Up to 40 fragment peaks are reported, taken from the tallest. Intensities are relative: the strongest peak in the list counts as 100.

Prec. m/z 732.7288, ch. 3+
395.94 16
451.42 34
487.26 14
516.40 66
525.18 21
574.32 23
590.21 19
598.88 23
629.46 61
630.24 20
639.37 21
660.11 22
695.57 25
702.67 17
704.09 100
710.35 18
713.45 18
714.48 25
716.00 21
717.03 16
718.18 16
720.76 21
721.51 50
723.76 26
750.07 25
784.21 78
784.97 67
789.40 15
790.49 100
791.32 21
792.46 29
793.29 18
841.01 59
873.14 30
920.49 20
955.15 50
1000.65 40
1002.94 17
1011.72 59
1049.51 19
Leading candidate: (+304.21)-Q(+0.98)NLEPLFEQYINNLR, tentative; (+304.21)-QN(+0.98)LEPLFEQYINNLR, speculative
Localization is not certain.
Observed mass: 2195.165 Da
Peak labels under the best match:
395.94 b4++
516.40 y4
574.32 b7++
598.88 y9++
629.46 y5
704.09 y11++
790.49 b4
791.32 b4 M+1
792.46 y6
793.29 y6 M+1
841.01 b11++
920.49 y7
955.15 b13++
1000.65 b6
1011.72 b14++
1049.51 y8

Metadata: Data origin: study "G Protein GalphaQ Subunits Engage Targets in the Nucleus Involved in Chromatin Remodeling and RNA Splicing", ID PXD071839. The sample material stems from Homo sapiens. Sample conditions: strain: HEK293A; material: cells; extract: streptavidin pulldown of biotinylated proteins; multiplexed conditions: Galphaq(Q209L)-TurboID, Galphaq(wild type)-TurboID, TurboID-CaaX control. The enzyme used for digestion was trypsin. The spectra come from Orbitrap Fusion, and fragmentation was by CID. Fragment tolerance: 0.5 m/z.